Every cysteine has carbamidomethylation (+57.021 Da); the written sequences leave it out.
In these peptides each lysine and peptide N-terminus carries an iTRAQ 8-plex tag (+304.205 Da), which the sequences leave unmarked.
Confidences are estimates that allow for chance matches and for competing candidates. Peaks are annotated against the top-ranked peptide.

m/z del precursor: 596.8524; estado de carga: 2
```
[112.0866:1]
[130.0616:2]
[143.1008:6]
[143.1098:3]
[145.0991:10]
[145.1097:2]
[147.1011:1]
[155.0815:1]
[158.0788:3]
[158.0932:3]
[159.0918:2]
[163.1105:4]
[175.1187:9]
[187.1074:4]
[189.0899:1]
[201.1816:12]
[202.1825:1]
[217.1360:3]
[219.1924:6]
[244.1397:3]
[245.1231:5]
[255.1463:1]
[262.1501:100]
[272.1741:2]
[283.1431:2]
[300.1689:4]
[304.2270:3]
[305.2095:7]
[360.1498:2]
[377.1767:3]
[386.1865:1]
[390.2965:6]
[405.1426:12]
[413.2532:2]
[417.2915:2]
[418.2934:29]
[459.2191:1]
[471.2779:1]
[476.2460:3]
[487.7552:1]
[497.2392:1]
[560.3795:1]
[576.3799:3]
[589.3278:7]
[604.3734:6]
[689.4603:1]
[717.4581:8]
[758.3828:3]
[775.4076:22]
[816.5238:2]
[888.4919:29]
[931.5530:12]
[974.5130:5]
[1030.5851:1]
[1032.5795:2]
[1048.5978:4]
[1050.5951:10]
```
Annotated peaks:
| m/z | ion |
|---|---|
| 175.12 | y1 |
| 262.15 | y2 |
| 377.18 | y3 |
| 476.25 | y4 |
| 589.33 | y5 |
| 775.41 | y6 |
| 418.29 | b1 |
| 604.37 | b2 |
| 717.46 | b3 |
| 816.52 | b4 |
| 931.55 | b5 |
| 158.09 | y1-NH3 |
| 244.14 | y2-H2O |
| 245.12 | y2-NH3 |
| 360.15 | y3-NH3 |
| 459.22 | y4-NH3 |
| 758.38 | y6-NH3 |
| 390.30 | a1 |
| 576.38 | a2 |
| 689.46 | a3 |
| 272.17 | internal WL-CO |
| 300.17 | internal WL |
| 112.09 | imm. R-NH3 |
| 159.09 | imm. W |
| 305.21 | tag ion |
ID: IWLVDSR - 99%
Molecular formula: C48[13C]7H89N14[15N]O14 | Calculated mass: 1191.6919 Da | Mass error: -1.4 ppm | Explained intensity: 64% | Bonds covered: 6 of 6 | Protein match: Malic enzyme (C7M84_009761, A0A423T5V2) | Position in protein: 386-392

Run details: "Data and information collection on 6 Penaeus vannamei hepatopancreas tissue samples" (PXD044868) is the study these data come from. The sample is from Penaeus vannamei. Conditions of this sample: material: hepatopancreas; treatment: white spot syndrome virus infection; time: 12 h post infection. Cleavage enzyme: trypsin. Acquired on Q Exactive HF.